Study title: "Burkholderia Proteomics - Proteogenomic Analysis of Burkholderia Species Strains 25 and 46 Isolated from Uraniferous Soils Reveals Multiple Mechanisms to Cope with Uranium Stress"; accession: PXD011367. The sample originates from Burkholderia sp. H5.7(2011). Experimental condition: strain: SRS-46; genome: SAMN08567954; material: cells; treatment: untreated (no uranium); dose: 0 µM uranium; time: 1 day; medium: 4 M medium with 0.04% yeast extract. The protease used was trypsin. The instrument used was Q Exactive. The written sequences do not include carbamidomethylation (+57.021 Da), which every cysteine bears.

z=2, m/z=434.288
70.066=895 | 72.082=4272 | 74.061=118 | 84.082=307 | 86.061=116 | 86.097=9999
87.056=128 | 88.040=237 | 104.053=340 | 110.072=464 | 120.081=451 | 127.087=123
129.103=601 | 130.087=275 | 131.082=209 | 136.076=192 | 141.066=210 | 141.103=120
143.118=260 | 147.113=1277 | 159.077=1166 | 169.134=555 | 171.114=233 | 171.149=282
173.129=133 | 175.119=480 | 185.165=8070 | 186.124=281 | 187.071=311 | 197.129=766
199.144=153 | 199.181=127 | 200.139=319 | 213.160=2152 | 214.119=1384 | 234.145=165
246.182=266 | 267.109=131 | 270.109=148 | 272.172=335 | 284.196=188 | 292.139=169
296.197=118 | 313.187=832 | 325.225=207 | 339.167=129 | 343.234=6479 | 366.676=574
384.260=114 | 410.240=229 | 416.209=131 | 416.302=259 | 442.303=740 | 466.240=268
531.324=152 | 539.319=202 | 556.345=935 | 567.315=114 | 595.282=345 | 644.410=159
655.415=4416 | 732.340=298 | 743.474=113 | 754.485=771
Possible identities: {"LVVNVPVK": "high"}
PTMs: none; Formula: C41H74N10O10; Calculated monoisotopic mass: 866.5589 Da; Share of listed intensity explained: 83%; Bond coverage: 7 of 7; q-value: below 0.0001
Peak identities: 147.113 is y1, 246.182 is y2, 343.234 is y3, 442.303 is y4, 556.345 is y5, 655.415 is y6, 754.485 is y7, 213.160 is b2, 129.103 is y1-H2O, 130.087 is y1-NH3, 325.225 is y3-H2O, 539.319 is y5-NH3, 185.165 is a2, 169.134 is internal-VP-CO, 171.149 is internal-VV-CO, 186.124 is internal-VN-CO, 197.129 is internal-VP, 199.144 is internal-VV, 214.119 is internal-VN, 296.197 is internal-VPV, 313.187 is internal-VVN, 410.240 is internal-VNVP, 70.066 is imm. P, 72.082 is imm. V, 84.082 is imm. K-NH3, 86.097 is imm. L/I, 87.056 is imm. N
Likely co-fragmented peptide: GTMGPDVIDIRK (3+, m/z 434.57): 159.077 is b2, 416.302 is y3, 531.324 is y4, 644.410 is y5, 743.474 is y6